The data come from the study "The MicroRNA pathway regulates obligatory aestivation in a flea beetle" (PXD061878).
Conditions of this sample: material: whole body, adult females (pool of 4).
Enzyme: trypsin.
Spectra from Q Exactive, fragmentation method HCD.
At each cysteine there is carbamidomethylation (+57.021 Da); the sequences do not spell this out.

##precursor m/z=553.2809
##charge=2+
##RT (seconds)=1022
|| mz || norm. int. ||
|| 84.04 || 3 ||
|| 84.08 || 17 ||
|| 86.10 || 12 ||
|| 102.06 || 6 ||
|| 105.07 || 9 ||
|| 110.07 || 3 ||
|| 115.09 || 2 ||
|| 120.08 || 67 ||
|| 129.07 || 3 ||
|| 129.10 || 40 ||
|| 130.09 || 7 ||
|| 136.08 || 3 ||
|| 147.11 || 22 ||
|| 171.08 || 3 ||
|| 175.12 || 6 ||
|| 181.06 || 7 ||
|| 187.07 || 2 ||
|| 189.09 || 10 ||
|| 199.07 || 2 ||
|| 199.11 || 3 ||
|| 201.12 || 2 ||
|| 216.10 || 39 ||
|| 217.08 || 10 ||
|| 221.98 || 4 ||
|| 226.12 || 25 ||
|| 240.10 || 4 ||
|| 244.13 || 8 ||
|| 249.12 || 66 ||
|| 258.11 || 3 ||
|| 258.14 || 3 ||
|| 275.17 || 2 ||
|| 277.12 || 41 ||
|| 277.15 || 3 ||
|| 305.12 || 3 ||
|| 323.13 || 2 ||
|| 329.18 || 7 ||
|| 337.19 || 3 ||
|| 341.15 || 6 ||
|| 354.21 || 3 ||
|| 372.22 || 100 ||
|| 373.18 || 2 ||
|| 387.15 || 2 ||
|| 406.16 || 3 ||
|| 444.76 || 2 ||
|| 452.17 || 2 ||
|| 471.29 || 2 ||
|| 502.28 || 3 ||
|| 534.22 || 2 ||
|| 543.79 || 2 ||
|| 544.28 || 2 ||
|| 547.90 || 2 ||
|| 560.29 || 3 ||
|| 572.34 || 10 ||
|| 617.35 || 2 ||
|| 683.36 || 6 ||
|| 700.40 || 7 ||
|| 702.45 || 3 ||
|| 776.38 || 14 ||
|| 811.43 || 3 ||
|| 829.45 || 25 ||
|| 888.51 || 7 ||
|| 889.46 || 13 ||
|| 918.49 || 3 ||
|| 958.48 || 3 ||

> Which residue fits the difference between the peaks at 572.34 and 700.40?
Observed difference: 128.06. Matching residue: glutamine (Q). Residue mass: 128.06.

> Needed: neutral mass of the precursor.
In daltons, 1104.547, from (m/z − 1.00728) × 2.

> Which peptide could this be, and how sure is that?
{"FEEQTVPQK": "99%"}

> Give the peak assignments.
84.04 E-H2O immonium; 84.08 K-NH3 immonium; 102.06 E immonium; 120.08 F immonium; 129.10 y1-H2O; 130.09 y1-NH3; 147.11 y1; 201.12 int TV; 226.12 int PQ; 240.10 int EQ-H2O; 249.12 a2; 258.11 int EQ; 258.14 y2-NH3; 275.17 y2; 277.12 b2; 329.18 int QTV; 354.21 y3-H2O; 372.22 y3; 387.15 int EEQ; 406.16 b3; 471.29 y4; 534.22 b4; 544.28 p-H2O++; 572.34 y5; 683.36 y6-NH3; 700.40 y6; 811.43 y7-H2O; 829.45 y7; 958.48 y8

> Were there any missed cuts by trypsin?
Zero.